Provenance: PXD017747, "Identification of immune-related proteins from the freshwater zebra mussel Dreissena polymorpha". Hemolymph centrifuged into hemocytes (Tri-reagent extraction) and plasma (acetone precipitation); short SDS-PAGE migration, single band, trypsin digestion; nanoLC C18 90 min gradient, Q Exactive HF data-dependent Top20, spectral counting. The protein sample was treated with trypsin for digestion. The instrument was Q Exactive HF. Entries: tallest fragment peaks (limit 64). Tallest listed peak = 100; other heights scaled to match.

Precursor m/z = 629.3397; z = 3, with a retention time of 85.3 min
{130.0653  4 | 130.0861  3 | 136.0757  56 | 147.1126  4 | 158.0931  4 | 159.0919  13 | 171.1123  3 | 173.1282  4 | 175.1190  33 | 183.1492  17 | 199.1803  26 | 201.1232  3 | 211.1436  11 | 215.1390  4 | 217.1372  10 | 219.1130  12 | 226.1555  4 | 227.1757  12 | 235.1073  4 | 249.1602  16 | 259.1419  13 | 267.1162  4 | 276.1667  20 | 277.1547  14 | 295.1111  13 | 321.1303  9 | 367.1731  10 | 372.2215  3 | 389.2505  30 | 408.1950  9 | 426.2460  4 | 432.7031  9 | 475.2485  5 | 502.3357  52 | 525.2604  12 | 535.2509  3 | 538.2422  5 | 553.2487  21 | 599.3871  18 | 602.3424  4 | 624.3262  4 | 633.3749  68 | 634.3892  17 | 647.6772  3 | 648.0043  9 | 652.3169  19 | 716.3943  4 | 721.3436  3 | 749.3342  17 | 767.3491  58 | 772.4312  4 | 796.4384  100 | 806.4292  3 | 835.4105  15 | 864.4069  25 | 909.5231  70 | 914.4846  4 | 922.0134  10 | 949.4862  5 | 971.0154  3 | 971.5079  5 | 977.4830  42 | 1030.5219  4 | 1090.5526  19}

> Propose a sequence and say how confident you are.
AGTHWVDPILYMLLTR
Conf.: 99%

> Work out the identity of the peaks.
796.4384 [y6+], 909.5231 [y7+], 633.3749 [y5+], 767.3491 [b7+], 136.0757 [immonium Y], 502.3357 [y4+], 977.4830 [b9+], 175.1190 [y1+], 389.2505 [y3+], 199.1803 [internal-IL-CO], 864.4069 [b8+], 553.2487 [b5+], 276.1667 [y2+], 652.3169 [b6+], 749.3342 [b7-H2O+], 183.1492 [internal-PI-CO], 249.1602 [internal-LY-CO], 277.1547 [internal-LY], 159.0919 [immonium W], 259.1419 [y2-NH3+], 295.1111 [internal-YM], 227.1757 [internal-IL], 525.2604 [a5+], 211.1436 [internal-PI], 367.1731 [b4+], 408.1950 [internal-LYM], 432.7031 [b8++], 949.4862 [a9+], 538.2422 [internal-HWVD], 267.1162 [internal-YM-CO], 624.3262 [a6+], 215.1390 [internal-LT], 158.0931 [y1-NH3+], 372.2215 [y3-NH3+]

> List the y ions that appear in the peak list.
y1, y2, y3, y4, y5, y6 and y7.

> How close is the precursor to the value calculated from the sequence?
Expected m/z 629.3380; deviation +2.8 ppm.

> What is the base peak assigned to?
m/z: 796.4384 | Ion: y6+ | Description: the last 6 residues (YMLLTR), charge 1+